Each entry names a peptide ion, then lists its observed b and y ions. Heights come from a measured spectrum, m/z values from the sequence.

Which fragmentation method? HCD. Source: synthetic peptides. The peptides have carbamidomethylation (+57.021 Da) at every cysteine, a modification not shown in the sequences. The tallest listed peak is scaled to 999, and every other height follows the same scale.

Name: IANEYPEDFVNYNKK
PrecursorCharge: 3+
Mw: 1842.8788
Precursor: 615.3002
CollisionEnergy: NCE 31
MZ: [147.1128, 185.1284, 275.2078, 299.1714, 333.6821, 389.2507, 428.2140, 456.7505, 514.2640, 552.3140, 578.7853, 591.2773, 627.3117, 666.3569, 708.8433, 765.4254, 773.3646, 830.3861, 865.9047, 912.4938, 932.3996, 1027.5208, 1156.5634, 1253.6161, 1416.6794]
I: [50, 340, 50, 80, 10, 70, 60, 30, 30, 80, 30, 50, 999, 270, 380, 150, 40, 80, 100, 130, 10, 160, 90, 729, 50]
ann: ["y1", "b2", "y2", "b3", "y5++", "y3", "b4", "y7++", "y8++", "y4", "y9++", "b5", "y10++", "y5", "y11++", "y6", "y12++", "y13++", "y14++", "y7", "b8", "y8", "y9", "y10", "y11"]

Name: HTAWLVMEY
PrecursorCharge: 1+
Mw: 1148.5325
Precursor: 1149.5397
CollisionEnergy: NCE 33
MZ: [239.1139, 310.1510, 496.2303, 609.3143, 708.3828, 839.4233, 968.4658]
I: [999, 460, 699, 749, 589, 160, 160]
ann: ["b2", "b3", "b4", "b5", "b6", "b7", "b8"]

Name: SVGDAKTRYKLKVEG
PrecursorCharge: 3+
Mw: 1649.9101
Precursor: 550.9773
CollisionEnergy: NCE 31
MZ: [187.1077, 205.0819, 244.1292, 304.1503, 432.2453, 547.3218, 611.3693, 646.8879, 674.3908, 704.4014, 723.9250, 732.9121, 782.4463]
I: [180, 10, 20, 20, 30, 20, 40, 120, 20, 60, 90, 999, 20]
ann: ["b2", "y2", "b3", "y3", "y4", "y9++", "y10++", "y11++", "b12++", "y12++", "b13++", "y13++", "y14++"]

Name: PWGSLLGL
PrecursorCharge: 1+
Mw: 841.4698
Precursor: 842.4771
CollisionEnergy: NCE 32
MZ: [189.1234, 284.1393, 302.2074, 341.1608, 428.1928, 541.2769, 654.3610, 711.3824, 745.4243]
I: [40, 939, 150, 849, 999, 759, 509, 100, 60]
ann: ["y2", "b2", "y3", "b3", "b4", "b5", "b6", "b7", "y7"]

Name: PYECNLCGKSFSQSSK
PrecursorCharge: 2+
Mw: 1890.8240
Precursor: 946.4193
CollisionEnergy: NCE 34
MZ: [147.1128, 234.1448, 261.1234, 321.1768, 390.1660, 449.2354, 536.2675, 550.1966, 664.2396, 683.3359, 751.8400, 770.3679, 777.3236, 816.3613, 955.4843, 1115.5150, 1228.5990, 1342.6420, 1502.6726]
I: [330, 310, 999, 699, 889, 300, 679, 410, 250, 380, 270, 909, 280, 240, 659, 889, 539, 240, 240]
ann: ["y1", "y2", "b2", "y3", "b3", "y4", "y5", "b4", "b5", "y6", "y13++", "y7", "b6", "y14++", "y9", "y10", "y11", "y12", "y13"]

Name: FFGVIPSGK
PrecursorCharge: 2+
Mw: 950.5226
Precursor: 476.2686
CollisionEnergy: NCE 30
MZ: [147.1128, 204.1343, 291.1663, 295.1441, 352.1656, 388.2191, 402.7343, 451.2340, 501.3031, 600.3715, 657.3930, 804.4614]
I: [100, 50, 40, 220, 90, 999, 10, 30, 230, 60, 949, 190]
ann: ["y1", "y2", "y3", "b2", "b3", "y4", "y8++", "b4", "y5", "y6", "y7", "y8"]

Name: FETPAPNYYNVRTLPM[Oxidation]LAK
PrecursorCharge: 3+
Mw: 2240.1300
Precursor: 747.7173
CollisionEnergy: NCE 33
MZ: [147.1128, 218.1499, 277.1183, 331.2340, 378.1660, 575.3221, 661.3685, 742.9001, 799.9216, 848.4480, 883.9666, 932.4929, 983.0168, 1321.7296, 1484.7930, 1598.8359]
I: [180, 100, 759, 60, 150, 180, 40, 100, 130, 999, 180, 290, 80, 50, 40, 30]
ann: ["y1", "y2", "b2", "y3", "b3", "y5", "y11++", "y12++", "y13++", "y14++", "y15++", "y16++", "y17++", "y11", "y12", "y13"]